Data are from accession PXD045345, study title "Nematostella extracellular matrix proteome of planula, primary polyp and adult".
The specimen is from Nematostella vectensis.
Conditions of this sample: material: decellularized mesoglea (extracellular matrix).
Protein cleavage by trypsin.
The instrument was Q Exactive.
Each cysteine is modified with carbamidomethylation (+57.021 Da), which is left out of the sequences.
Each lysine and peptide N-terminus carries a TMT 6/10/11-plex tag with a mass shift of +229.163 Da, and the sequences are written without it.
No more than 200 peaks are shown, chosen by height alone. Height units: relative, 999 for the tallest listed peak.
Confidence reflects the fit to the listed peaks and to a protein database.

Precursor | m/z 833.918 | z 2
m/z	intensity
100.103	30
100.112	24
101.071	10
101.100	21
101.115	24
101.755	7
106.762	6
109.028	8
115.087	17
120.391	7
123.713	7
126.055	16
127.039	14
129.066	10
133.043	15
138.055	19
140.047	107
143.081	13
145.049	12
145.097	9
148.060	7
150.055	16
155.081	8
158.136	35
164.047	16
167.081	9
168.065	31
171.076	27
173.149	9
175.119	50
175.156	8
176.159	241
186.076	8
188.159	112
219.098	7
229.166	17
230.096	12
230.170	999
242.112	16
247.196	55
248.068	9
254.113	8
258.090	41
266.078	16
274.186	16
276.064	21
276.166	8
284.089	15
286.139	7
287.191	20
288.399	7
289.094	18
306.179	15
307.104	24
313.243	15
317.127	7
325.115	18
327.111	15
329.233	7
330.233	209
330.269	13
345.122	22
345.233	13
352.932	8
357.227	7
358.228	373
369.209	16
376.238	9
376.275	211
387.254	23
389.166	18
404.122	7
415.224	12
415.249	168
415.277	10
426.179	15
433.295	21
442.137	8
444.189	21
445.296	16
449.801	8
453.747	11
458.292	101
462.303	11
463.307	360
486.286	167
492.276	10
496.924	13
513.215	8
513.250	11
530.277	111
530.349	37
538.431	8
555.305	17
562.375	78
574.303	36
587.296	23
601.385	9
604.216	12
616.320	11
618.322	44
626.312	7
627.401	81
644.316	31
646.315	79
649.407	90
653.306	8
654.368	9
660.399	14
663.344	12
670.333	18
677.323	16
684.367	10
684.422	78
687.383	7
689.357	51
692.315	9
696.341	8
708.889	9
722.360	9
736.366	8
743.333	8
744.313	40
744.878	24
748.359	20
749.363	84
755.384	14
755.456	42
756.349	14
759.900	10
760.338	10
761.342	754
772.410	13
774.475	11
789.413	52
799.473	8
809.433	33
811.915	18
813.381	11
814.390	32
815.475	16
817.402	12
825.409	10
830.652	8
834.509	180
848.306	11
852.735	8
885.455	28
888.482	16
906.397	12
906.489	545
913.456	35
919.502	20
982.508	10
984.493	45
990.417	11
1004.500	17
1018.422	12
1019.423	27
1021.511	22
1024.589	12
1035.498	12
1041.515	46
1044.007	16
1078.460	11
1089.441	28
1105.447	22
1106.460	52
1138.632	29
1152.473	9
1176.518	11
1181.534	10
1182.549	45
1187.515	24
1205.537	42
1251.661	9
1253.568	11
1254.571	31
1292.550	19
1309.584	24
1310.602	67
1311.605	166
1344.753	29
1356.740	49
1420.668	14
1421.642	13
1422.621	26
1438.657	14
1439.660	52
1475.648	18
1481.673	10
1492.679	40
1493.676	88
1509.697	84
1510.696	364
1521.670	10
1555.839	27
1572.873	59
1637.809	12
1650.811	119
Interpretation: QGACDPCSVSK (confidence 99%)
Molecular formula: C62[13C]8H117N17[15N]2O23S2; Calculated monoisotopic mass: 1665.8220 Da; Explained intensity: 50%; Backbone bonds with an ion: 10 of 10; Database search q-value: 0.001; Protein: Kazal-like domain-containing protein (NEMVEDRAFT_v1g107573, A7S7E5); Measured neutral mass: 1665.821 Da; Stretches of unproven order: none
Assigned peaks:
101.07,Q immonium
129.07,internal GA
133.04,C(cam) immonium
230.10,internal PC-CO
230.17,whole tag
248.07,internal CS
258.09,internal PC
276.06,internal CD
289.09,internal GAC
327.11,internal PCS-H2O
330.23,a1
345.12,internal PCS
358.23,b1
376.28,y1
387.25,a2
404.12,internal GACD
415.25,b2
444.19,internal PCSV
445.30,y2-H2O
453.75,y6²⁺
458.29,a3
463.31,y2
486.29,b3
562.38,y3
618.32,a4
646.32,b4
649.41,y4
743.33,b5-H2O
744.31,b5-NH3
761.34,b5
809.43,y5
825.41,precursor-NH3²⁺
888.48,y6-H2O
906.49,y6
1018.42,b7
1021.51,y7
1105.45,b8